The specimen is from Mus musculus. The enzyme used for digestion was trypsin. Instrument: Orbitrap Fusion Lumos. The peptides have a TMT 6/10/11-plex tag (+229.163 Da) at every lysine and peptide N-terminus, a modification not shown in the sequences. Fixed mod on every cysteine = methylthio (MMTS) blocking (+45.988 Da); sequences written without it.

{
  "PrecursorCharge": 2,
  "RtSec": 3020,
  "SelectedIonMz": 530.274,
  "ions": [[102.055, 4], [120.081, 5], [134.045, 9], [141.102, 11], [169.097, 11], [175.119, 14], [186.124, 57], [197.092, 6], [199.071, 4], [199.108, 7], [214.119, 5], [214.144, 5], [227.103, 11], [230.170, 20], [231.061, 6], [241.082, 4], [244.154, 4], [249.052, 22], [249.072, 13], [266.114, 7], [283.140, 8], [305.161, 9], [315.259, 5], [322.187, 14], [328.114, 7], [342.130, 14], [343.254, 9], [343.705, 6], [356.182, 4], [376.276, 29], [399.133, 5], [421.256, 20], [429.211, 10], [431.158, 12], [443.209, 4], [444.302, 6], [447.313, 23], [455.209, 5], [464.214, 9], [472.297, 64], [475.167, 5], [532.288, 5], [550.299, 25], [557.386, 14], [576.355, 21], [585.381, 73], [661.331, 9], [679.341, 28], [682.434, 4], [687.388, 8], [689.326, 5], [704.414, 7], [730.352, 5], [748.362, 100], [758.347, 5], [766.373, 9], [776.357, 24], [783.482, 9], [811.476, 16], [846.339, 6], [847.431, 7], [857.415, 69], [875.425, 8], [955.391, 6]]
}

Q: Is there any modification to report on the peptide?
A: Yes, the following: deamidation on Q2.

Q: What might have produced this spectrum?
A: IQ[Deamidated]LPEDD, 99%

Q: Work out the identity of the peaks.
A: 102.055 immonium E; 134.045 y1; 230.170 whole tag; 231.061 y2-H2O; 249.072 y2; 315.259 a1; 342.130 int PED; 343.254 b1; 444.302 a2; 472.297 b2; 475.167 y4; 557.386 a3; 585.381 b3; 682.434 b4; 783.482 a5; 811.476 b5

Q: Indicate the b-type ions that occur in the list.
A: b1, b2, b3, b4 and b5.